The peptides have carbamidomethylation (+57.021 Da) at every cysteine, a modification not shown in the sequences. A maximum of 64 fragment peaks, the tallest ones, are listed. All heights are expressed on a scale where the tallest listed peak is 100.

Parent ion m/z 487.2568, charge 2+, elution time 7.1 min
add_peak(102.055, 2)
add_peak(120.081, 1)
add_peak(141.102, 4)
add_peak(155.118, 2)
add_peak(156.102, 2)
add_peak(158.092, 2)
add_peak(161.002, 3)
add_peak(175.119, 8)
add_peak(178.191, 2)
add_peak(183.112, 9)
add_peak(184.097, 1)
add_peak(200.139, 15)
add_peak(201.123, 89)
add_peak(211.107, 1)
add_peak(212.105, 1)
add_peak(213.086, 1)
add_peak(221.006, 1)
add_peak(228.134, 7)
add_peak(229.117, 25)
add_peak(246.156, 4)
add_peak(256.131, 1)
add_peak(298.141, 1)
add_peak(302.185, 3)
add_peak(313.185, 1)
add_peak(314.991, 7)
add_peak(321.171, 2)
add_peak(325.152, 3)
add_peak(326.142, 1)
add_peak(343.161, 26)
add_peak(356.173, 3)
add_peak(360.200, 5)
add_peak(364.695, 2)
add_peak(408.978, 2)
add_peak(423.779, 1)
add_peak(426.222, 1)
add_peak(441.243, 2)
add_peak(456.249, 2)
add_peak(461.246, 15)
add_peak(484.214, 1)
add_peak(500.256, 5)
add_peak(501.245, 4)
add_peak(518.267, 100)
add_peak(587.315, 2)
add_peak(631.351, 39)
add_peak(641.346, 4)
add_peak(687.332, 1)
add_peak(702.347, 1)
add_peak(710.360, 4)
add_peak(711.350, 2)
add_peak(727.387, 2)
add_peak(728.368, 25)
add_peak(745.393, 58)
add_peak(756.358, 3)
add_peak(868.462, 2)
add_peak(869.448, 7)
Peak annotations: 175.119 -> y1 +R; 246.156 -> y2 +A; 360.200 -> y3 +N; 461.246 -> y4 +T; 518.267 -> y5 +G; 631.351 -> y6 +L; 745.393 -> y7 +N; 229.117 -> b2 +DL; 343.161 -> b3 +N; 456.249 -> b4 +L; 158.092 -> y1-NH3; 500.256 -> y5-H2O; 501.245 -> y5-NH3; 727.387 -> y7-H2O; 211.107 -> b2-H2O; 325.152 -> b3-H2O; 201.123 -> a2; 200.139 -> int. LN-CO; 228.134 -> int. LN
Top candidate: DLNLGTNAR
Conf.: very high
Runners-up: none
Error: +0.2 ppm | Observed mass: 972.499 Da

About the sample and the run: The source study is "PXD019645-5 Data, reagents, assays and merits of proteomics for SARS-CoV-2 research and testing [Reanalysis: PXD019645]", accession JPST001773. The digest was prepared with trypsin. Note that the instrument was Orbitrap Fusion Lumos.